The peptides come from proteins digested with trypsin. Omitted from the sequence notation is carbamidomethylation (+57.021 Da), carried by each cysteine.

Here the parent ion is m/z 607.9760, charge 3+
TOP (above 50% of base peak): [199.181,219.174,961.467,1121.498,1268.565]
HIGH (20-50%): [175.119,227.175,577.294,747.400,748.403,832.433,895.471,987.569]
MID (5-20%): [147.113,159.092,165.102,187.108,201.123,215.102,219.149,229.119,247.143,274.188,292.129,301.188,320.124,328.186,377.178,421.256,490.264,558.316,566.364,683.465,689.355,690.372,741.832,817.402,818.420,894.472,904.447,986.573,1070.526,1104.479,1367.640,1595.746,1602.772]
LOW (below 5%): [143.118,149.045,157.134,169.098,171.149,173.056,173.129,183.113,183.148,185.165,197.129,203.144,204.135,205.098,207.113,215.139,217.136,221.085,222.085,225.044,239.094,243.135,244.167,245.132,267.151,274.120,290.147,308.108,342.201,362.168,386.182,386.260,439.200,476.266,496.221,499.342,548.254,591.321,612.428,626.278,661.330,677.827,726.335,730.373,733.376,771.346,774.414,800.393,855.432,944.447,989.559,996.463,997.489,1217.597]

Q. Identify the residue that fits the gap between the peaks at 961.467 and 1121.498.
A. The match is cysteine (C) with carbamidomethylation: gap 160.031, residue mass 160.031.

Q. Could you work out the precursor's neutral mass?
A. Subtract 1.00728 from the m/z and multiply the result by 3: 1820.906 Da.

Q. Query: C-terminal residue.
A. Arginine, symbol R.

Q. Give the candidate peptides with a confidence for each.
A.
1. LILDVFCGSQMHFVR, probability 99%

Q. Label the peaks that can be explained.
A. 175.12 -> y1 | 187.11 -> DV-28 internal | 199.18 -> a2 | 201.12 -> LD-28 internal | 215.10 -> DV internal | 219.15 -> VF-28 internal | 227.18 -> b2 | 229.12 -> LD internal | 247.14 -> VF internal | 274.19 -> y2 | 308.11 -> FC internal | 328.19 -> LDV internal | 342.20 -> ILD internal | 362.17 -> DVF internal | 421.26 -> y3 | 558.32 -> y4 | 626.28 -> y10-17^2 | 689.36 -> y5 | 741.83 -> y12^2 | 800.39 -> y6-17 | 904.45 -> y7 | 944.45 -> y8-17 | 961.47 -> y8 | 1104.48 -> y9-17 | 1121.50 -> y9 | 1268.57 -> y10 | 1367.64 -> y11 | 1595.75 -> y13
Probably co-isolated: DGFFGLSISDR, charge 2, m/z 607.30; its peaks: 173.06 -> b2 | 290.15 -> y2 | 320.12 -> b3 | 377.18 -> y3 | 490.26 -> y4 | 577.29 -> y5 | 747.40 -> y7 | 894.47 -> y8